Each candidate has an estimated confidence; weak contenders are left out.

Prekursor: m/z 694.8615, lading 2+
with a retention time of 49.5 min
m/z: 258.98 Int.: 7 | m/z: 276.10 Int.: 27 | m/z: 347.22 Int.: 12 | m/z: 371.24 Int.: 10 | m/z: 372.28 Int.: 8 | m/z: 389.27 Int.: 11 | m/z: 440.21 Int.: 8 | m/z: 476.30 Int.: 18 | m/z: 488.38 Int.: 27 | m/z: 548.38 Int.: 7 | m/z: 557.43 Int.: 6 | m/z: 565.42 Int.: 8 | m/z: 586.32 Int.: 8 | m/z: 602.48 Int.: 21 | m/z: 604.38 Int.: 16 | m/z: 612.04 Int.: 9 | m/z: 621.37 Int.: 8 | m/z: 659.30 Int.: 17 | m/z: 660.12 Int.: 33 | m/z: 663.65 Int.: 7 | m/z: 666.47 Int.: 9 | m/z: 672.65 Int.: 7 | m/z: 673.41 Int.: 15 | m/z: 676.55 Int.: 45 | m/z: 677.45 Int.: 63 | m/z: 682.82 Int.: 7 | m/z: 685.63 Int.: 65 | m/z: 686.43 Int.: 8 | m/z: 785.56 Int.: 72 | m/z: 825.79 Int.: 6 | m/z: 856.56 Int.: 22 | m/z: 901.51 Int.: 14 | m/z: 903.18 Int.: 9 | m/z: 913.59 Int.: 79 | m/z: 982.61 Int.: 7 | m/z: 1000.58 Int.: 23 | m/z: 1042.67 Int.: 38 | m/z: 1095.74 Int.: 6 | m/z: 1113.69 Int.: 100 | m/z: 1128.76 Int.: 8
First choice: FQAEGASPIVQNK
Conf.: 99%
Monoisotopic mass: 1387.7096 Da
Precursor error: -0.8 ppm
Matched intensity: 69%
Bond coverage: 9 of 12
Protein's organism: Staphylococcus aureus
Stretches of unproven order: S7-I9, N12-K13
Interpreted peaks: 276.10 -> b2+, 347.22 -> b3+, 371.24 -> y3-H2O+, 389.27 -> y3+, 476.30 -> b4+, 488.38 -> y4+, 548.38 -> y11-H2O++, 557.43 -> y11++, 586.32 -> b6-H2O+, 604.38 -> b6+, 621.37 -> y12++, 673.41 -> b7-H2O+, 685.63 -> precursor-H2O++, 785.56 -> y7+, 856.56 -> y8+, 901.51 -> b9+, 913.59 -> y9+, 982.61 -> b10-H2O+, 1000.58 -> b10+, 1042.67 -> y10+, 1095.74 -> y11-H2O+, 1113.69 -> y11+, 1128.76 -> b11+

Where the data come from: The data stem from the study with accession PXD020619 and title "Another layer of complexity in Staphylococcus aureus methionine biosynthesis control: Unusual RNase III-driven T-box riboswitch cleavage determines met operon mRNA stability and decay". Biological source: Staphylococcus aureus subsp. aureus str. Newman. Protease: trypsin. Peptides were fragmented with CID. Low-resolution MS/MS; allow 0.5 m/z on fragment masses.